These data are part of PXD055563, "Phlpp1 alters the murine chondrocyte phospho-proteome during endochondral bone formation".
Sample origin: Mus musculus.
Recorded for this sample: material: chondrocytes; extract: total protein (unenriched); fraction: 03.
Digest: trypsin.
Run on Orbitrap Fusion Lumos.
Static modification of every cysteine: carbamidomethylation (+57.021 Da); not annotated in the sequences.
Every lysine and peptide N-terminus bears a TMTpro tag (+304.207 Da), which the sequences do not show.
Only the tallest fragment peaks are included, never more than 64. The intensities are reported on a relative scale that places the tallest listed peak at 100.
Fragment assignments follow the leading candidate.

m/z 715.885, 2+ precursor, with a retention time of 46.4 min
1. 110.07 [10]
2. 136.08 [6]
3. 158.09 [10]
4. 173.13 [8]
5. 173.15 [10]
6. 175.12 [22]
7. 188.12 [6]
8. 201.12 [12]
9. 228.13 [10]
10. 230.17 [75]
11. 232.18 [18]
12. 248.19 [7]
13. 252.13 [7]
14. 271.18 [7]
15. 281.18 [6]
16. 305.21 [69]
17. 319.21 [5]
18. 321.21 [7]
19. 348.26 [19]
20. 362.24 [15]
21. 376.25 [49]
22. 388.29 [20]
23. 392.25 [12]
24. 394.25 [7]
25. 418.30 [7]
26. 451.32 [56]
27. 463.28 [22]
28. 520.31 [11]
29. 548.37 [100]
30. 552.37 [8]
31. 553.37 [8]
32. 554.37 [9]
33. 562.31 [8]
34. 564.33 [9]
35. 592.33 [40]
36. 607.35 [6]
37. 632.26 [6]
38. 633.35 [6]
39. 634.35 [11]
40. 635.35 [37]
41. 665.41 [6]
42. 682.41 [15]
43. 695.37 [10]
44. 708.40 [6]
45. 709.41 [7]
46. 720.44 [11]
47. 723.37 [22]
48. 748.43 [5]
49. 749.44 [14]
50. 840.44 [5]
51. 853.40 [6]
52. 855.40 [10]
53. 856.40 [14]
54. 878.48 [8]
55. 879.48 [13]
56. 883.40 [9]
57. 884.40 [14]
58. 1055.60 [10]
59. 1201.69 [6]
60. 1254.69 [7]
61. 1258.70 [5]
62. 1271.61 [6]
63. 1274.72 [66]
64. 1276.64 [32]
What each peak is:
- 451.32: y1
- 548.37: y2
- 708.40: y3
- 362.24: b1
- 463.28: b2
- 592.33: b3
- 723.37: b4
- 883.40: b5
- 564.33: a3
- 695.37: a4
- 855.40: a5
- 305.21: tag ion
Ranked matches: {"GTEMCPK": "very strong"}
Explained intensity: 34%